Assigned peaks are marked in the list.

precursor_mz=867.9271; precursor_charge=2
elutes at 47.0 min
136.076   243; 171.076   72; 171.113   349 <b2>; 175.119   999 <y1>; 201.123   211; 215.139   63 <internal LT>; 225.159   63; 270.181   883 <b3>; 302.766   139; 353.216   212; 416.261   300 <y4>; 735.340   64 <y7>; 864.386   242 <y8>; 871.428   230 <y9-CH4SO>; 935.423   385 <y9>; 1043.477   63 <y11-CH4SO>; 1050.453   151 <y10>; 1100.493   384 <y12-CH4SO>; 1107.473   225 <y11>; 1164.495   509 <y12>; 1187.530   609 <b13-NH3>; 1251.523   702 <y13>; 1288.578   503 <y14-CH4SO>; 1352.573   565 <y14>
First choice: IGVLTSGGDAQ[Deamidated]GM[Oxidation]N[Deamidated]AAVR
Assignment confidence: near certain, 99%
Alternatives: none found
Molecular formula: C70H119N21O28S
Monoisotopic mass: 1733.8254 Da
Precursor mass error: +8.2 ppm
Explained intensity: 88%
Backbone bonds with an ion: 12 of 17
Neutral mass: 1733.840 Da

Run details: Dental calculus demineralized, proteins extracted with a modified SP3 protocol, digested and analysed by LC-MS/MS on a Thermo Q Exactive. Recorded for this sample: organism: Homo sapiens (ancient); material: dental calculus; extract: demineralized, SP3 protein extraction. Protein digestion was performed with trypsin. The peptides were measured on Q Exactive.